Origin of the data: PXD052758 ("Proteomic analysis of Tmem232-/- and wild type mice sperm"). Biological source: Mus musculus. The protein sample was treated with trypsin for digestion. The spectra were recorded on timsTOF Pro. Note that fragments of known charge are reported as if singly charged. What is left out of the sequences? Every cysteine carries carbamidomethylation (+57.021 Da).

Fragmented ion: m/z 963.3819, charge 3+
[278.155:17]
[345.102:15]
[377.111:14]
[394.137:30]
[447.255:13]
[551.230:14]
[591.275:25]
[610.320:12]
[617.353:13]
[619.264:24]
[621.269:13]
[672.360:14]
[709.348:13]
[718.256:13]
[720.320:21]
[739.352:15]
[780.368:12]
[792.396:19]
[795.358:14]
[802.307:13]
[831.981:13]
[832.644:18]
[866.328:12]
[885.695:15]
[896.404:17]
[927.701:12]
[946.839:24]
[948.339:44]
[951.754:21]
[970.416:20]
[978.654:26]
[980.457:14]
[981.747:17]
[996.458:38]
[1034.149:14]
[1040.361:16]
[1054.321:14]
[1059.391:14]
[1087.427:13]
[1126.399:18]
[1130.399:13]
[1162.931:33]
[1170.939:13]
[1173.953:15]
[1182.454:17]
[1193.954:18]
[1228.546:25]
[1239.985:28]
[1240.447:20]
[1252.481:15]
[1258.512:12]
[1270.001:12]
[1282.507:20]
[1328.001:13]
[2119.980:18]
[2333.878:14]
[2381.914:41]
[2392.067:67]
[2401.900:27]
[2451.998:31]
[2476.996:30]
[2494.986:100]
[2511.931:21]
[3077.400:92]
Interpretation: LYTPYTAGEPCASCPDHCEDGLCTN [likely, 75%]
Neutral mass: 2887.124 Da
What each peak is:
- y3-NH3, 377.111
- y3, 394.137
- int. PYTAGE, 619.264
- b6, 739.352
- b7-H2O, 792.396
- y16++, 946.839
- b9, 996.458
- b20++, 1162.931
- b21-H2O++, 1182.454
- b23++, 1328.001
- b21, 2381.914
- b22-H2O, 2476.996
- b22, 2494.986